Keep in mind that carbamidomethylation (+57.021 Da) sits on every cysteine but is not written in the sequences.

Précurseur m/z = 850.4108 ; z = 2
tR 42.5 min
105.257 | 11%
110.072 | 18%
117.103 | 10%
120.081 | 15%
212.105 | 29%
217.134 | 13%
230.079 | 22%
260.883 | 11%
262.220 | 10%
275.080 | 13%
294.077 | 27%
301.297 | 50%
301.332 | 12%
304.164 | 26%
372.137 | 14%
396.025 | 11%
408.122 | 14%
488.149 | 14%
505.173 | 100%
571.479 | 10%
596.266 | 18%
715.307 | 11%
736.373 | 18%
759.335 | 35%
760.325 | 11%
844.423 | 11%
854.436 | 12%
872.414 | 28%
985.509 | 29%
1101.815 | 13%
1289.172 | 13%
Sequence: THEDLYIIPIPNCD, very strong, 99%
Modified residues: only the fixed ones
Error: +8.7 ppm
Source protein: Insulin-like growth factor-binding protein 4 (IGFBP4, P22692)
Residues: 192-205
Protein's organism: Homo sapiens
Precursor neutral mass: 1698.807 Da
Termini: one end was not made by the enzyme
Order taken from the database: T1-L5, P9-I10, C13-D14
Assigned peaks: [(294.077, "y2"), (408.122, "y3"), (505.173, "y4"), (715.307, "y6"), (596.266, "b5"), (759.335, "b6"), (872.414, "b7"), (985.509, "b8"), (488.149, "y4-NH3"), (844.423, "a7"), (212.105, "int(PN)"), (275.080, "int(NC)"), (372.137, "int(PNC)"), (110.072, "immonium H")]

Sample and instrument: Sample organism: Homo sapiens. The sample: material: explant culture medium; clinical group: normal (Collins grade 0-1); treatment: mechanical injury + TNF-alpha/IL-6/sIL-6R; dose: 60% strain impact; 25 ng/mL TNF-alpha + 50 ng/mL IL-6 + 250 ng/mL sIL-6R; time: pooled medium days 3-21; medium: low-glucose phenol red-free DMEM. Enzyme: trypsin. Mass spectrometer: Q Exactive HF-X. Fragmentation method: HCD.